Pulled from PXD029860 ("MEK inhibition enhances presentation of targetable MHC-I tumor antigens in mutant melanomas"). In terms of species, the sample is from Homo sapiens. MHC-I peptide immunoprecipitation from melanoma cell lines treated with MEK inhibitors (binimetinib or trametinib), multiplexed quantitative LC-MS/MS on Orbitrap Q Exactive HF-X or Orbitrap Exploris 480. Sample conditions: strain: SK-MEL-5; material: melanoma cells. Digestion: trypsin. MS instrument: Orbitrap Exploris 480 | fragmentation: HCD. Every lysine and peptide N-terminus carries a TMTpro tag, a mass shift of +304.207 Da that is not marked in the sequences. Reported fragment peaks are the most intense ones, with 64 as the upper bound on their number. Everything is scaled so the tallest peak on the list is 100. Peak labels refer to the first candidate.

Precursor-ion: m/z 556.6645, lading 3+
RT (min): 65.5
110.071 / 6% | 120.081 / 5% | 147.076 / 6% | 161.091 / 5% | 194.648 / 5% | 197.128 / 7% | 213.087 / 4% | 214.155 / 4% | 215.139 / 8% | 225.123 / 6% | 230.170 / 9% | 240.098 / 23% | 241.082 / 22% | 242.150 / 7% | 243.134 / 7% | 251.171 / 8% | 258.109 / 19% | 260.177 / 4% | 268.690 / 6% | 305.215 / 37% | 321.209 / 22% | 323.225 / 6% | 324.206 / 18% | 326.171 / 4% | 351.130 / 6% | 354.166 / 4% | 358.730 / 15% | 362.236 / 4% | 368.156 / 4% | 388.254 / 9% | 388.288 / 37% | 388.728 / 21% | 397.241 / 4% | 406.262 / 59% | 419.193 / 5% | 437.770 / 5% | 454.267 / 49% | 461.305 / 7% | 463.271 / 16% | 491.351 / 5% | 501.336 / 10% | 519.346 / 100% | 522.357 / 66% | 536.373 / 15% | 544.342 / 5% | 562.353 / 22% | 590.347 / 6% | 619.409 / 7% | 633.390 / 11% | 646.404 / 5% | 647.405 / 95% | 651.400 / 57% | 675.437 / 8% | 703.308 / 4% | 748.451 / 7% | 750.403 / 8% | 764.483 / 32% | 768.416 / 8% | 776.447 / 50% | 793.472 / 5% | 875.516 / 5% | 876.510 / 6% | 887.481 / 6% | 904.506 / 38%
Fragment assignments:
internal-QL-CO: 214.155
internal-LQ(deam)-CO: 215.139
internal-QE-H2O: 240.098
internal-QL: 242.150
internal-LQ(deam): 243.134
internal-QE: 258.109
whole tag: 305.215
a2: 491.351
b2-H2O: 501.336
b2: 519.346
y2: 522.357
a3: 619.409
y3-H2O: 633.390
b3: 647.405
y3: 651.400
a4: 748.451
y4: 764.483
b4: 776.447
y5-NH3: 875.516
a5: 876.510
b5-NH3: 887.481
b5: 904.506
First choice: LTQEQLQ(deam)AK
P(correct): 0.60
Other possibilities: LTQELQQ(deam)AK, 0.10; other, 0.30
Neutral mass: 1666.972 Da